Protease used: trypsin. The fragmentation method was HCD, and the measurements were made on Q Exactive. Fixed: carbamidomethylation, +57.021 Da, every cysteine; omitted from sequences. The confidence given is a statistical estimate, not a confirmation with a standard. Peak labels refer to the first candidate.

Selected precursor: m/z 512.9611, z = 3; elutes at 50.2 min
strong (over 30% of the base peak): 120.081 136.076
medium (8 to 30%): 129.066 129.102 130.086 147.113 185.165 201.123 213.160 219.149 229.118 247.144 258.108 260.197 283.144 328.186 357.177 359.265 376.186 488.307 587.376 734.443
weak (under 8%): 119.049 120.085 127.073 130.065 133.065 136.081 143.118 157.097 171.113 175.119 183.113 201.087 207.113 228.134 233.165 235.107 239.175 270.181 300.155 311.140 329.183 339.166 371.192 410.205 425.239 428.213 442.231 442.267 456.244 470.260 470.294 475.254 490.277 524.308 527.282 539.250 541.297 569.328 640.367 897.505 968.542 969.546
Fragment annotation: 147.11 (y1 +K); 260.20 (y2 +L); 359.27 (y3 +V); 488.31 (y4 +E); 587.38 (y5 +V); 734.44 (y6 +F); 897.51 (y7 +Y); 968.54 (y8 +A); 213.16 (b2 +IV); 270.18 (b3 +G); 470.26 (b5 +AE); 569.33 (b6 +V); 640.37 (b7 +A); 129.10 (y1-H2O); 130.09 (y1-NH3); 470.29 (y4-H2O); 185.17 (a2); 442.27 (a5); 129.07 (GA internal); 143.12 (VA-CO internal); 157.10 (VG internal); 171.11 (VA internal); 201.09 (AE internal); 201.12 (EV-CO internal); 207.11 (AY-CO internal); 219.15 (FV-CO internal); 228.13 (VGA internal); 229.12 (EV internal); 235.11 (AY internal); 247.14 (FV internal); 258.11 (GAE internal); 283.14 (YF-CO internal); 300.16 (AEV internal); 311.14 (YF internal); 328.19 (VEV internal); 357.18 (VGAE internal); 371.19 (AEVA internal); 376.19 (FVE internal); 410.21 (YFV internal); 475.25 (FVEV internal); 539.25 (YFVE internal); 120.08 (imm F); 136.08 (imm Y); 969.55 (y8 isotope)
ID: IVGAEVAYFVEVLK 0.99
PTMs: none
Calculated mass: 1535.8599 Da
Cleavages seen: 11 of 13
Residues the ladder does not order: I1-V2, A4-E5